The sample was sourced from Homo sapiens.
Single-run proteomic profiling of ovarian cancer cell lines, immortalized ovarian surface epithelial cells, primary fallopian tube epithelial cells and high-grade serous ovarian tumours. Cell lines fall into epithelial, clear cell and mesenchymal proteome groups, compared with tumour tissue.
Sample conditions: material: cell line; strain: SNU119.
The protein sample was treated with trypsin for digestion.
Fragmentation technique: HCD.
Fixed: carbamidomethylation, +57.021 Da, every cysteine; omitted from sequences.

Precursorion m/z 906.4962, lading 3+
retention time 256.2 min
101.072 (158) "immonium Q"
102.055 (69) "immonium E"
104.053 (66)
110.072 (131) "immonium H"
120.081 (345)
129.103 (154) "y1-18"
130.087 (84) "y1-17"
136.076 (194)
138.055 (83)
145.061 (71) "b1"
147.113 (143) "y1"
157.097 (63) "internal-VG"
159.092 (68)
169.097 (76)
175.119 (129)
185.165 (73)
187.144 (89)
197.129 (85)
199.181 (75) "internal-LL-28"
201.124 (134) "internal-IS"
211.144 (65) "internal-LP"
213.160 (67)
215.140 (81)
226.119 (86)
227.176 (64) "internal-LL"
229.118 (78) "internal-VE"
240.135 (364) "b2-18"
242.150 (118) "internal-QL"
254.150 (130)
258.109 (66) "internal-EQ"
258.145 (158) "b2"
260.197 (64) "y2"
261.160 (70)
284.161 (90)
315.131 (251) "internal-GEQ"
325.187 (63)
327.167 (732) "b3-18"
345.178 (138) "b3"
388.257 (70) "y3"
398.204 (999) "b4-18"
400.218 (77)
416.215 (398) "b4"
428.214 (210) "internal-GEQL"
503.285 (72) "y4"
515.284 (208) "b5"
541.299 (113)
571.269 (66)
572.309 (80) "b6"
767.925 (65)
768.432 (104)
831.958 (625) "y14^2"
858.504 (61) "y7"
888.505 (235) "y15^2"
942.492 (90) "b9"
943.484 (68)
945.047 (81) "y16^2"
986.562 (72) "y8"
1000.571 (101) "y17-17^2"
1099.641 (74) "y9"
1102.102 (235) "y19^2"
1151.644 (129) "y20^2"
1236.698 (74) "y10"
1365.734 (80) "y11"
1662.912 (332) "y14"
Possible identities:
1. (carb)-TISAVGEQLLPTVEHLQLELDQLK | almost certain
Modifications: carbamylation on the N-terminus; Formula: C120H201N31O40; Calculated monoisotopic mass: 2716.4647 Da; Cleavages seen: 18 of 23; Source protein: SUN domain-containing protein 1 (SUN1, O94901); Protein positions: 463-486; Protein's organism: Homo sapiens; Observed mass: 2716.467 Da